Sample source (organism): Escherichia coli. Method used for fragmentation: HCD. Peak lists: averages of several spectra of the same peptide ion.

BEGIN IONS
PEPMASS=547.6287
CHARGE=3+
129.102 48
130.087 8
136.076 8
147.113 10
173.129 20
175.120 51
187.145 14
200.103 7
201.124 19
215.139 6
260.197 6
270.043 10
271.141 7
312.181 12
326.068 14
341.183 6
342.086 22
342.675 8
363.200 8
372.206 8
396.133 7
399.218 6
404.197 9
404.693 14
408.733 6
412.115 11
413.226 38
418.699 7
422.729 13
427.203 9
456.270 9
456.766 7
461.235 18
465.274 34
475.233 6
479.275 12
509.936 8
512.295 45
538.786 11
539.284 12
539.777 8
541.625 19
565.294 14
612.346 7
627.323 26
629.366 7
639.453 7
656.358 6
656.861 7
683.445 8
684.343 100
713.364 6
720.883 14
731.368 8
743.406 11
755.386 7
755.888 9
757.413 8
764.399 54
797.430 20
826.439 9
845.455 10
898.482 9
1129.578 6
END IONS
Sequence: LSERKETLGDVTHR
Confidence: very strong, 99%
Modified residues: none
Elemental formula: C68H117N23O24
Calculated monoisotopic mass: 1639.8642 Da
Explained intensity: 61%
Protein match: Signal peptidase I (lepB, P00803)
Residues: 224-237
Species: Escherichia coli
Fragment assignments: 175.12 is y1; 312.18 is y2; 413.23 is y3; 512.30 is y4; 627.32 is y5; 684.34 is y6; 342.68 is y6 2+; 797.43 is y7; 399.22 is y7 2+; 898.48 is y8; 656.36 is y11 2+; 720.88 is y12 2+; 764.40 is y13 2+; 509.94 is y13 3+; 201.12 is b2; 743.41 is b6; 372.21 is b6 2+; 422.73 is b7 2+; 479.28 is b8 2+; 1129.58 is b10; 565.29 is b10 2+; 755.39 is y13-H2O 2+; 755.89 is y13-NH3 2+; 363.20 is b6-H2O 2+; 826.44 is b7-H2O; 173.13 is a2; 541.63 is precursor-H2O 3+; 187.15 is TL-CO internal; 215.14 is TL internal; 656.86 is y11 2+ isotope